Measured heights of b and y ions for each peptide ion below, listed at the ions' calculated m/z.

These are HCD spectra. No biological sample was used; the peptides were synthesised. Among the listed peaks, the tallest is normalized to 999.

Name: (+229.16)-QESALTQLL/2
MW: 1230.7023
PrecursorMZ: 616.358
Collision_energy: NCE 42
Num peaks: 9
132.10 70 y1
245.19 100 y2
358.23 100 b1
487.27 160 b2
574.30 390 b3
645.34 999 b4
758.42 410 b5
859.47 130 b6
987.53 70 b7

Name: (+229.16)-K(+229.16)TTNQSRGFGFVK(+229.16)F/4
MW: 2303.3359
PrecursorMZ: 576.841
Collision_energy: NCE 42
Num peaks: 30
166.09 310 y1
294.22 240 b1++
344.74 70 b2++
395.27 110 b3++
425.59 80 b7+++
452.29 360 b4++
512.63 60 b10+++
516.32 310 b5++
523.34 999 y2
559.83 260 b6++
561.65 120 b11+++
587.43 140 b1
593.85 50 y8++
594.67 90 b12+++
622.41 410 y3
637.37 90 y9++
637.88 100 b7++
666.39 50 b8++
701.40 140 y10++
758.42 60 y11++
768.44 230 b10++
769.48 150 y4
808.94 60 y12++
826.50 260 y5
841.97 320 b11++
859.46 80 y13++
891.51 130 b12++
973.57 90 y6
1030.59 130 y7
1031.62 110 b5

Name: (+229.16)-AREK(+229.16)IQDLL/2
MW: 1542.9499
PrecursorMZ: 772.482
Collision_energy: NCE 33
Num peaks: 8
457.31 10 b2
472.31 20 b4++
528.85 30 b5++
586.35 30 b3
592.88 70 b6++
650.39 999 b7++
706.93 160 b8++
958.61 10 y6

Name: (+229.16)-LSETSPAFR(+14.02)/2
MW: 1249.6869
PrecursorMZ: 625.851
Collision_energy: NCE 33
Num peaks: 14
189.13 999 y1
336.20 40 y2
343.25 629 b1
430.29 170 b2
504.29 140 y4
559.33 330 b3
591.32 140 y5
660.38 230 b4
692.37 260 y6
747.41 549 b5
821.42 140 y7
908.45 729 y8
915.50 589 b7
1062.57 280 b8

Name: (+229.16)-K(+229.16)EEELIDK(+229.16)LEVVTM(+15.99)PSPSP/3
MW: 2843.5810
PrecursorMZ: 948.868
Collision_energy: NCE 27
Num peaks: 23
116.07 143 y1
203.10 102 y2
300.16 999 y3
387.19 31 y4
423.26 20 b3++
484.24 550 y5
487.78 31 b4++
544.32 20 b5++
600.87 41 b6++
631.28 51 y6
658.38 51 b7++
732.32 41 y7
831.39 41 y8
837.01 41 b8++
893.55 51 b9++
958.07 143 b10++
1007.61 296 b11++
1057.14 449 b12++
1107.66 296 b13++
1181.18 907 b14++
1273.22 754 b16++
1315.75 31 b7
1365.27 31 b18++

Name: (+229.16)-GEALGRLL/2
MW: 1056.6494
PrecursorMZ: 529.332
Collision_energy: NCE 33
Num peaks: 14
132.10 100 y1
245.19 190 y2
287.19 60 b1
401.29 20 y3
407.24 999 b6++
416.23 430 b2
458.31 50 y4
463.78 210 b7++
487.27 270 b3
571.39 60 y5
600.36 330 b4
642.43 200 y6
657.38 100 b5
771.47 80 y7

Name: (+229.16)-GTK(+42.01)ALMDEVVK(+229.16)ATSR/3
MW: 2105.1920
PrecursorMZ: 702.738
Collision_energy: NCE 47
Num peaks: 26
175.12 470 y1
262.15 130 y2
279.68 90 b3++
287.19 210 b1
315.19 80 b4++
363.20 100 y3
371.74 50 b5++
388.24 210 b2
396.25 30 y5++
434.24 190 y4
445.78 50 y6++
495.32 80 y7++
558.34 759 b3
559.84 150 y8++
617.35 40 y9++
629.38 999 b4
742.47 410 b5
791.49 90 y5
872.51 30 b12++
873.51 120 b6
890.56 90 y6
988.53 220 b7
1117.58 120 b8
1216.64 50 b9
1233.70 50 y9
1364.74 60 y10

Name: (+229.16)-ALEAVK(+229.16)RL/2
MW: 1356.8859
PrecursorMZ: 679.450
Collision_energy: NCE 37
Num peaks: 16
288.20 77 y2
301.21 743 b1
408.29 307 y5++
414.29 384 b2
472.81 51 y6++
529.35 51 y7++
535.85 154 b6++
543.33 512 b3
613.90 999 b7++
645.46 128 y3
713.44 179 b5
744.53 102 y4
815.57 384 y5
944.61 282 y6
1057.69 307 y7
1070.70 102 b6

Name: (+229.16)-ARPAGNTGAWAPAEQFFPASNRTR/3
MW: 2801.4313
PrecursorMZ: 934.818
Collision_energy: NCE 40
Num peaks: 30
175.12 690 y1
276.17 185 y2
301.21 330 b1
401.22 330 y7++
432.27 82 y3
449.26 62 b7++
457.31 319 b2
474.75 144 y8++
477.77 659 b8++
513.29 958 b9++
548.29 103 y9++
606.33 947 b10++
612.32 124 y10++
633.34 82 y5
641.85 824 b11++
725.89 124 b13++
760.88 350 y13++
790.41 155 b14++
796.40 93 y14++
801.43 515 y7
854.44 144 b15++
889.44 175 y15++
948.50 227 y8
954.53 247 b8
1025.57 999 b9
1095.57 93 y9
1211.65 340 b10
1223.63 144 y10
1282.69 474 b11
1579.82 103 b14

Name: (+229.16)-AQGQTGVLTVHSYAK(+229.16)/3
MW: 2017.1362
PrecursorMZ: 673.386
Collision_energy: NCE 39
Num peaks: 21
301.21 230 b1
376.28 390 y1
417.74 60 y5++
429.27 290 b2
447.31 380 y2
486.29 210 b3
574.34 10 y8++
610.38 350 y3
614.35 380 b4
661.37 10 b11++
697.41 649 y4
715.39 240 b5
772.42 999 b6
834.47 190 y5
871.48 629 b7
933.54 40 y6
984.57 200 b8
1034.58 30 y7
1085.62 110 b9
1147.67 10 y8
1184.68 30 b10

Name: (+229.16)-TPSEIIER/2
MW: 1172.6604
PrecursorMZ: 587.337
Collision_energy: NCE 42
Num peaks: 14
175.12 999 y1
304.16 90 y2
331.22 519 b1
417.25 70 y3
422.23 10 y7++
515.30 70 b3
530.33 200 y4
644.35 569 b4
659.37 30 y5
746.40 50 y6
757.43 220 b5
843.46 290 y7
870.51 40 b6
999.56 40 b7